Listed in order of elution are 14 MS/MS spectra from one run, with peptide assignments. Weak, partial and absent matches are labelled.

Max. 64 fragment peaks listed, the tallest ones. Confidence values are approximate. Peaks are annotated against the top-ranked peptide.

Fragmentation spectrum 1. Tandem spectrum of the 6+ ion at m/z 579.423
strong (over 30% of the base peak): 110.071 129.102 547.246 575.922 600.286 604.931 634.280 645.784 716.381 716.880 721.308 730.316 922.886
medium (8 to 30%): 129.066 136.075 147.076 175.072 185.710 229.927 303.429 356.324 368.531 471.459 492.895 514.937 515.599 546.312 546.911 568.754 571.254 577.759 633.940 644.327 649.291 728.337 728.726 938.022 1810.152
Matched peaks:
110.071 → immonium H
136.075 → immonium Y
147.076 → SS-CO internal
175.072 → SS internal
546.911 → y16^3+
568.754 → y12-NH3^2+
571.254 → b11^2+
575.922 → y17^3+
600.286 → y6
604.931 → y18^3+
633.940 → y19^3+
634.280 → y19^3+ iso1
645.784 → y13^2+
649.291 → b13-H2O^2+
721.308 → b15-H2O^2+
728.337 → y7
730.316 → b15^2+
Top candidate: SGQSSRSEQHGSSSGLSSSYGQHGSGSHQSSGHGR (0.90)
Mods: none
Elemental formula: C134H207N53O57
Protein match: Hornerin (HRNR, Q86YZ3)

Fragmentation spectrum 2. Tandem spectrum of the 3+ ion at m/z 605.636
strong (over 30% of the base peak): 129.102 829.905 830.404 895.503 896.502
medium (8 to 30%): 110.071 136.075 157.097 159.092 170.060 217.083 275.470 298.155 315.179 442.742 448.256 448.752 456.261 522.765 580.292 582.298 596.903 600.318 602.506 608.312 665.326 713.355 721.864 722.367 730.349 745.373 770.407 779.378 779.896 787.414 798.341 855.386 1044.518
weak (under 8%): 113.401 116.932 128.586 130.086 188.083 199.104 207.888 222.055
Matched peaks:
110.071 → immonium H
129.102 → a2
130.086 → y1-NH3
157.097 → b2
522.765 → y11^2+
665.326 → y14^2+
713.355 → y15-NH3^2+
721.864 → y15^2+
722.367 → y15^2+ iso1
730.349 → y8
779.378 → y16^2+
829.905 → y17^2+
830.404 → y17^2+ iso1
1044.518 → y11
Top candidate: GVTDLDAVGKEGGSHTGSK (0.90)
Mods: none
Elemental formula: C74H123N23O30
Protein match: Carboxyl-terminal PDZ ligand of neuronal nitric oxide synthase protein (NOS1AP, O75052)

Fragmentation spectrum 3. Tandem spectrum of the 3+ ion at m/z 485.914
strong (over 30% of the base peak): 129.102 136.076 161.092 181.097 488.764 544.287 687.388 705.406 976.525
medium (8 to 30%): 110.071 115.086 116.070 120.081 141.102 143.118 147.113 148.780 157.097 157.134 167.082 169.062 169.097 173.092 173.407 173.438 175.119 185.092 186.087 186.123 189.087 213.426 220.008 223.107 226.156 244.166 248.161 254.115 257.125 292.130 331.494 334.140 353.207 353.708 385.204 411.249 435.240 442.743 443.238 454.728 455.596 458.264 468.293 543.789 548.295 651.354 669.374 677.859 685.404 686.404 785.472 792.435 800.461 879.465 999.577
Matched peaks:
116.070 → y2-NH3^2+
120.081 → immonium F
129.102 → y1-H2O
136.076 → immonium Y
147.113 → y1
161.092 → a2
189.087 → b2
248.161 → y2
334.140 → b3-H2O
353.207 → y6^2+
488.764 → y9^2+
543.789 → y10-H2O^2+
544.287 → y10-NH3^2+
687.388 → y6-H2O
705.406 → y6
792.435 → y7
879.465 → y8
976.525 → y9
Top candidate: TSYQPSSPGRFTK (0.99)
Mods: none
Elemental formula: C64H98N18O21
Protein match: Tripartite motif-containing protein 29 (TRIM29, Q14134)

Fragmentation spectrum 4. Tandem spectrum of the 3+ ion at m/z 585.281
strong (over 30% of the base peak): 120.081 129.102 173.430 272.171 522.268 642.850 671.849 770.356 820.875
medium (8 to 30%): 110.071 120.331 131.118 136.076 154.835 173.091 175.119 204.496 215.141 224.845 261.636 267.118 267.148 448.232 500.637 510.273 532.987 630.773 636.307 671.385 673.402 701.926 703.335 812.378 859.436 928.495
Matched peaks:
136.076 → immonium Y
175.119 → y1
215.141 → b2
261.636 → y4^2+
522.268 → y4
636.307 → y5
770.356 → y13^2+
812.378 → y14-NH3^2+
820.875 → y14^2+
859.436 → b8
Top candidate: ITASRDSQMQNPYSR (0.90)
Mods: none
Elemental formula: C71H116N24O26S
Protein match: Mucin-13 (MUC13, Q9H3R2)

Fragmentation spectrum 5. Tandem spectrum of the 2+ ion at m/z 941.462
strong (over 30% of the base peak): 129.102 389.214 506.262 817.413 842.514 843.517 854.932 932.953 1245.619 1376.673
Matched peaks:
129.102 → y1-H2O
389.214 → y3
506.262 → b4
817.413 → y13^2+
932.953 → precursor-NH3^2+
1245.619 → y10
1376.673 → y11
Top candidate: TFKEMLQDRESQNQK (0.90)
Mods: none
Elemental formula: C78H128N24O28S
Protein match: LIM domain only protein 7 (LMO7, Q8WWI1)

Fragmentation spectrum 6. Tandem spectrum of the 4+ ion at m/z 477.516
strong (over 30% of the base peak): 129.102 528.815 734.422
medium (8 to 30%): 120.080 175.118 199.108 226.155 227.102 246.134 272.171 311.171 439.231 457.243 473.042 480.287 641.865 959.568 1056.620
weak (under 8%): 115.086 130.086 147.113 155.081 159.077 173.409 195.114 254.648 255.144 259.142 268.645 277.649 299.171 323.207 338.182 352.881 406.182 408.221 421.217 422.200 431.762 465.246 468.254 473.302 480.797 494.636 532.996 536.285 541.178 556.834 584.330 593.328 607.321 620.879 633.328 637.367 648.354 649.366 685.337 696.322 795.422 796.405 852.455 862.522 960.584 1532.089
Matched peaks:
175.118 → y1
195.114 → PP internal
199.108 → PE-CO internal
226.155 → PK internal
227.102 → PE internal
268.645 → b5-H2O^2+
277.649 → b5^2+
311.171 → b3-H2O
323.207 → PPK internal
352.881 → y9^3+
431.762 → y7^2+
439.231 → b4-H2O
457.243 → b4
480.287 → y8^2+
528.815 → y9^2+
536.285 → b5-H2O
584.330 → y10-H2O^2+
593.328 → y10^2+
607.321 → b6-H2O
637.367 → y5
641.865 → y11^2+
734.422 → y6
862.522 → y7
959.568 → y8
1056.620 → y9
Top candidate: EAKQPAPEPPKPYSLVR (0.99)
Mods: none
Elemental formula: C87H139N23O25
Protein match: Serine/arginine repetitive matrix protein 2 (SRRM2, Q9UQ35)

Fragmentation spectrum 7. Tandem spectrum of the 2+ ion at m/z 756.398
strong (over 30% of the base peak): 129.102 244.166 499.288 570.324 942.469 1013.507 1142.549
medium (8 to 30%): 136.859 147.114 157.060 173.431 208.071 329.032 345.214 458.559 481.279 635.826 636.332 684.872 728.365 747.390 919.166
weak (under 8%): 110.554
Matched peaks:
129.102 → y1-H2O
147.114 → y1
244.166 → y2
345.214 → y3
481.279 → b5-H2O
499.288 → b5
570.324 → b6
635.826 → y11^2+
636.332 → y11^2+ iso1
747.390 → precursor-H2O^2+
942.469 → y8
1013.507 → y9
1142.549 → y10
Top candidate: AGLKEAPEGWQTPK (0.99)
Mods: none
Elemental formula: C68H106N18O21
Protein match: Small ribosomal subunit protein mS38 (AURKAIP1, Q9NWT8)

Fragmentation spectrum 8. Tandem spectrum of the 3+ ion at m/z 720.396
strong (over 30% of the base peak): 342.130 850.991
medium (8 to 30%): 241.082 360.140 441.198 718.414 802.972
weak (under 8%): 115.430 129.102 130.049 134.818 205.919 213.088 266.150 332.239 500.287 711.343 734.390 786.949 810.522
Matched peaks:
129.102 → y1-H2O
130.049 → b1
241.082 → b2-H2O
266.150 → PPA internal
342.130 → b3-H2O
360.140 → b3
441.198 → b4-H2O
718.414 → y15^2+
850.991 → y18^2+
Top candidate: [Acetyl]-SETVPPAPAASAAPEKPLAGKK (0.60)

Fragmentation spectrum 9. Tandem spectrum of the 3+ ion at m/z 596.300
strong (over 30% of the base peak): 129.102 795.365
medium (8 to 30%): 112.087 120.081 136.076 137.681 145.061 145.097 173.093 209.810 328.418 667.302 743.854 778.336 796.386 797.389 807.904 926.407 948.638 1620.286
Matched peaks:
112.087 → immonium R-NH3
120.081 → immonium F
145.097 → a2
173.093 → b2
667.302 → y5
743.854 → y12^2+
778.336 → y6-NH3
795.365 → y6
807.904 → y13^2+
926.407 → y7
Top candidate: TAKGEKFVMQEEFSR (0.90)
Mods: none
Elemental formula: C78H123N21O25S
Protein match: Protein disulfide-isomerase A3 (PDIA3, P30101)

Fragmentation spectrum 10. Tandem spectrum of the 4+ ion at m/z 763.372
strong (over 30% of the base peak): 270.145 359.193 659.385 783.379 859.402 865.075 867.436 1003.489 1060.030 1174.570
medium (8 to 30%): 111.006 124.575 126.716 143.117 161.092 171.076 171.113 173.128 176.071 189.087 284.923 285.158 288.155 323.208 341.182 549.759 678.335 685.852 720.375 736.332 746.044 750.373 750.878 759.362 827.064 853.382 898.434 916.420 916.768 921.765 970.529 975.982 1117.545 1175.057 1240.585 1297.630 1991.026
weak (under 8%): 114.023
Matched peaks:
143.117 → VA-CO internal
161.092 → a2
171.076 → b2-H2O
171.113 → VA internal
189.087 → b2
270.145 → b3-H2O
285.158 → AVN internal
288.155 → b3
341.182 → b4-H2O
359.193 → b4
659.385 → y6
685.852 → y12^2+
750.373 → y13^2+
750.878 → y13^2+ iso1
783.379 → y21^3+
827.064 → y22^3+
865.075 → y23^3+
867.436 → y15^2+
921.765 → y25^3+
970.529 → y9
1003.489 → y18^2+
1060.030 → y19^2+
1117.545 → y20^2+
1174.570 → y21^2+
Top candidate: STVAVNMNDLGSQPHEDREPVDPTTKGR (0.99)
Mods: none
Elemental formula: C125H204N40O47S
Protein match: Inositol 1,4,5-trisphosphate-gated calcium channel ITPR3 (ITPR3, Q14573)

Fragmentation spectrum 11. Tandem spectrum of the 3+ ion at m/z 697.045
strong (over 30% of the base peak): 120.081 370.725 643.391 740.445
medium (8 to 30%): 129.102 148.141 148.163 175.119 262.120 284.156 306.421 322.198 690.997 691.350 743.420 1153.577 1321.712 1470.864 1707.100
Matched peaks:
120.081 → immonium F
175.119 → y1
262.120 → b2
322.198 → y6^2+
370.725 → y7^2+
643.391 → y6
740.445 → y7
1153.577 → b10
Top candidate: FNSLPRPDPEPVPPVGSKR (0.90)
Mods: none
Elemental formula: C94H149N27O27
Protein match: Pleckstrin homology domain-containing family G member 3 (PLEKHG3, A1L390)

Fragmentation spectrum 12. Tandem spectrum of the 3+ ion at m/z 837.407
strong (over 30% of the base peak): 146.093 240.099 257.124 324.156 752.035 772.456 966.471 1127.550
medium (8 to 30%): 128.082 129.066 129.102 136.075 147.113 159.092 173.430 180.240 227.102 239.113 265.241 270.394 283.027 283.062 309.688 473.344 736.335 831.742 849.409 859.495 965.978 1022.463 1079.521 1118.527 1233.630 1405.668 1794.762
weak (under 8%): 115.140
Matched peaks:
129.102 → y1-H2O
147.113 → y1
159.092 → immonium W
227.102 → PE internal
239.113 → b2-H2O
240.099 → b2-NH3
257.124 → b2
324.156 → PPE internal
473.344 → y4
752.035 → y21^3+
772.456 → y7
859.495 → y8
965.978 → y18^2+
1127.550 → y21^2+
1233.630 → y12
1405.668 → y14
Top candidate: QQPPEPEWIGDGESTSPSDKVVK (0.90)
Mods: none
Elemental formula: C109H168N28O40
Protein match: ATP-binding cassette sub-family F member 1 (ABCF1, Q8NE71)

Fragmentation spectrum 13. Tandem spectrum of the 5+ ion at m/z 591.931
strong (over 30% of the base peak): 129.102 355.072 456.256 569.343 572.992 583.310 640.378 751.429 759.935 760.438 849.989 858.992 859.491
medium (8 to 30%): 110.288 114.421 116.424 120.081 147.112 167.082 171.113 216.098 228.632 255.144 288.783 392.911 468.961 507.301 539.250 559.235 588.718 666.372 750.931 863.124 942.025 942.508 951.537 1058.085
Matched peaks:
216.098 → SQ internal
228.632 → y4^2+
255.144 → y2-NH3
456.256 → y4
569.343 → y5
572.992 → b17^3+
583.310 → PTPSLS internal
640.378 → y6
750.931 → b15-H2O^2+
751.429 → b15-NH3^2+
759.935 → b15^2+
760.438 → b15^2+ iso1
849.989 → b17-H2O^2+
858.992 → b17^2+
859.491 → b17^2+ iso1
942.025 → b19-H2O^2+
942.508 → y9
Top candidate: ALRPPHGPPRPGALTPTPSLSSQALPSPR (0.60)

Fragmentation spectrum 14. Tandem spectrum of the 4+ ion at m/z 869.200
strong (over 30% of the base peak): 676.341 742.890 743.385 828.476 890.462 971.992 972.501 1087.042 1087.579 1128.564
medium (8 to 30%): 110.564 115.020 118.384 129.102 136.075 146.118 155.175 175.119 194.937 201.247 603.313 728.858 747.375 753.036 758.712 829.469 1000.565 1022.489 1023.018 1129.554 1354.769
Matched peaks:
136.075 → immonium Y
175.119 → y1
742.890 → b14^2+
758.712 → b21^3+
828.476 → y7
890.462 → b17^2+
971.992 → b18^2+
1000.565 → y9
1087.042 → b20^2+
1087.579 → y10
1128.564 → b21-H2O^2+
Top candidate: SPASERRPLGNFTAPPTYTETLSTAPLASWVR (0.90)
Mods: none
Elemental formula: C155H241N43O48
Protein match: Synaptopodin (SYNPO, Q8N3V7)

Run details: The material is from Homo sapiens. The study asks which proteins bind the long noncoding RNA LINC01186 (SALIS), which promotes hepatocellular carcinoma. In vitro-transcribed full-length LINC01186 RNA and a control EGFP RNA were used to pull down proteins from HepG2 cell lysate, and the bound proteins were identified by LC-MS/MS. Recorded for this sample: strain: HepG2; material: cell lysate; extract: RNA pulldown, in-gel tryptic digest. Proteolysis was carried out with trypsin. MS/MS on Orbitrap Fusion, fragmentation by HCD.